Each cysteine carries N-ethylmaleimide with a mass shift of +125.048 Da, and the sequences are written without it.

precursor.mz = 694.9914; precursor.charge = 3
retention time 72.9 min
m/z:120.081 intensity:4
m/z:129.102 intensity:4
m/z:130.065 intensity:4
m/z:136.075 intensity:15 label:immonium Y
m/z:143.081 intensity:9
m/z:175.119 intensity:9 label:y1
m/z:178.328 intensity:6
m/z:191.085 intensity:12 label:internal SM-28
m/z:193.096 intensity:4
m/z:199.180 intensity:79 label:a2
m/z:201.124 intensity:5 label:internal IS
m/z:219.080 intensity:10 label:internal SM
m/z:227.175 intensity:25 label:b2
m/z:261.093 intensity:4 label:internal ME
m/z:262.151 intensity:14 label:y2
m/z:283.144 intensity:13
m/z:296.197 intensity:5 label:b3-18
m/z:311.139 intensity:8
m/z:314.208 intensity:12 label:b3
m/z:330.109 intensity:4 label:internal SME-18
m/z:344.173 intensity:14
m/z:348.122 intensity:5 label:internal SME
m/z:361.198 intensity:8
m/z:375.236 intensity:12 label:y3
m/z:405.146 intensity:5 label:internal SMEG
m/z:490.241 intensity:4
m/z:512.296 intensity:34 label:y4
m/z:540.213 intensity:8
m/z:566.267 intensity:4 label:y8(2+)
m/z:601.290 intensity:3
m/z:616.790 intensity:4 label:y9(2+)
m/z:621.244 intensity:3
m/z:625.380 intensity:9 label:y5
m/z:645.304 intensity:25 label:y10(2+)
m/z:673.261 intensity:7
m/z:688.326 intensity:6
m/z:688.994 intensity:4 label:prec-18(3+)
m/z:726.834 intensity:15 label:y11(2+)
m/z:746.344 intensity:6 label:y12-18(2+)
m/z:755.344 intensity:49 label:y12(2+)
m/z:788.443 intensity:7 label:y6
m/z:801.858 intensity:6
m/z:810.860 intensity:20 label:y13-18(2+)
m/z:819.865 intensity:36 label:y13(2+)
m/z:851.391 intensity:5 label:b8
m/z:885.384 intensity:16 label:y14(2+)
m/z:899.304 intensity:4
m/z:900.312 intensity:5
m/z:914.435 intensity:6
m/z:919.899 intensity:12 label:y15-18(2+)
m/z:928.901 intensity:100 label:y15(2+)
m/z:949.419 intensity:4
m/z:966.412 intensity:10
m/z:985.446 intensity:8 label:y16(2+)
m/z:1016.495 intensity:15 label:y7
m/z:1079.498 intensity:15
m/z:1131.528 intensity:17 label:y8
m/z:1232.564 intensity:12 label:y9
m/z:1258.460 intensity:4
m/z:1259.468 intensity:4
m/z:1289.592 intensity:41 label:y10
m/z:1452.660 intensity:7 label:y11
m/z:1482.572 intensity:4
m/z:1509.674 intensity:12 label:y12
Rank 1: LISMEGYGTDCYIHLSR (0.99)
Mods: only the fixed ones
Mass error: -1.3 ppm
Matched intensity: 80%
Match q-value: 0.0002
Measured neutral mass: 2081.952 Da
Stretches of unproven order: none

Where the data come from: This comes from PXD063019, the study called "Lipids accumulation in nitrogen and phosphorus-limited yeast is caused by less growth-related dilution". The study's record names Yarrowia lipolytica and Rhodotorula toruloides. Conditions of this sample: strain: IFO0880; material: cells; method: label-free data-dependent acquisition, Orbitrap Fusion Lumos. Peptides were produced with trypsin as the protease. Note that fragmentation was by HCD.